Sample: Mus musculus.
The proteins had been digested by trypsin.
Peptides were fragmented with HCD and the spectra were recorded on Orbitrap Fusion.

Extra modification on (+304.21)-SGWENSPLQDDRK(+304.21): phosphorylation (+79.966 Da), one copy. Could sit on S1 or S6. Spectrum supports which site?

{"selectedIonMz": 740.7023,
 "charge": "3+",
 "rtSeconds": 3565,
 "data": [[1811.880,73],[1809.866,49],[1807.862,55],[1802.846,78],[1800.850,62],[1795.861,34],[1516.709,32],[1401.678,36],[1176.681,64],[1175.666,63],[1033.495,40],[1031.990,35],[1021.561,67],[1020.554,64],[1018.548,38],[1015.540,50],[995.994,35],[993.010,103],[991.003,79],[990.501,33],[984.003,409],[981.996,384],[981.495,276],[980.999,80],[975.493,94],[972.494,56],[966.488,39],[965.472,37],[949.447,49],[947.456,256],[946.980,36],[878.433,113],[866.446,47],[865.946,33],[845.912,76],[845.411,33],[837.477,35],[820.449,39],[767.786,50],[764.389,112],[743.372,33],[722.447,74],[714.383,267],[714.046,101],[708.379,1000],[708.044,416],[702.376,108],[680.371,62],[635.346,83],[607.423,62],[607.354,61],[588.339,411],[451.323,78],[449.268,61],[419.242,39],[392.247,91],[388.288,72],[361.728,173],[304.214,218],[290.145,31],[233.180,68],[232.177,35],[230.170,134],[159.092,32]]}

b1 at 392.247, b4 at 764.389 and b5 at 878.433 will fit S6 but will not fit S1. The peptide is (+304.21)-SGWENS(+79.97)PLQDDRK(+304.21); the site is S6.

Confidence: high
Fragment assignments: 708.379: parent-H3PO4(3+) M+1, 708.044: parent-H3PO4(3+), 588.339: y7(2+), 947.456: b6-H3PO4, 304.214: y2(2+), 361.728: y3(2+), 878.433: b5, 764.389: b4, 392.247: b1, 635.346: b3, 451.323: y1, 722.447: y3, 1175.666: y7, 607.423: y2, 607.354: a3, 449.268: b2, 866.446: y12-H3PO4(2+) M+1, 419.242: y4(2+), 820.449: y4-NH3, 837.477: y4, 865.946: y12-H3PO4(2+), 159.092: imm(W)